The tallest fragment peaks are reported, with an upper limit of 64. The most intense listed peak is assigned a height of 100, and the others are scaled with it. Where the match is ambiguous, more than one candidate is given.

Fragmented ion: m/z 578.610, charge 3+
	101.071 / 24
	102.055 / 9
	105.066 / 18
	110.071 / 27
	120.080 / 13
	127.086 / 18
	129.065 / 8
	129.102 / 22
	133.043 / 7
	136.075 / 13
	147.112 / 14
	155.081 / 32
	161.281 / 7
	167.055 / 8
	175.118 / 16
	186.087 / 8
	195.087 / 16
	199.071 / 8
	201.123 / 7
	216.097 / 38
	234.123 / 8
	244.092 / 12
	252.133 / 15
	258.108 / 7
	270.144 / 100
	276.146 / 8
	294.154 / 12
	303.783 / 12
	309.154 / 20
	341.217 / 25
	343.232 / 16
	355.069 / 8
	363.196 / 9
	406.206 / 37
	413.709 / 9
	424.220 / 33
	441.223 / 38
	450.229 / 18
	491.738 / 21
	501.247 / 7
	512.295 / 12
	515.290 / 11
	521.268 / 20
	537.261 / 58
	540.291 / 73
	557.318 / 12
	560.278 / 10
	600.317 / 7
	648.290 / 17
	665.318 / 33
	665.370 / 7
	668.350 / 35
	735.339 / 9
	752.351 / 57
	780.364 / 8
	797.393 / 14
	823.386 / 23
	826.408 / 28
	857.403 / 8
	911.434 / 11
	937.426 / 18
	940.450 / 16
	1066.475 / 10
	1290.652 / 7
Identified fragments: y3 +SSR[Methyl] 363.196, y4 +S 450.229, y5 +S 537.261, y6 +Q 665.318, y7 +S 752.351, y8 +A 823.386, y9 +N 937.426, y10 +E 1066.475, b2 +HG 195.087, b3 +V 294.154, b4 +F 441.223, b5 +V 540.291, b6 +Q 668.350, b7 +E 797.393, b8 +N 911.434, b9++ +A 491.738, y6-NH3 648.290, b3-H2O 276.146, b7-NH3 780.364, a5 512.295, internal NA 186.087, internal SQ 216.097, internal EN 244.092, internal QE 258.108, Imm-Q 101.071, Imm-E 102.055, Imm-H 110.071, Imm-F 120.080
Best hit: HGVFVQENASQSSSSR[Methyl] (70%)
Observed mass: 1732.808 Da

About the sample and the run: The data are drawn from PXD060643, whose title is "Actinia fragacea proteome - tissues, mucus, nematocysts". The sample comes from Actinia fragacea. Proteome survey of the sea anemone Actinia fragacea, comparing the venomous nematocyst extract with four tissues (acrorhagi, tentacles, mesenteric filaments, column) and mucus secretion. Nematocysts were isolated from pooled tentacles of specimen batches, and tissues and mucus were dissected from three specimens, to catalogue toxins, antimicrobial peptides and other bioactive proteins. Experimental condition: extract: SDT buffer protein extract, trypsin digest. The digest was prepared with trypsin. MS2 spectra: HCD, acquired on Q Exactive HF.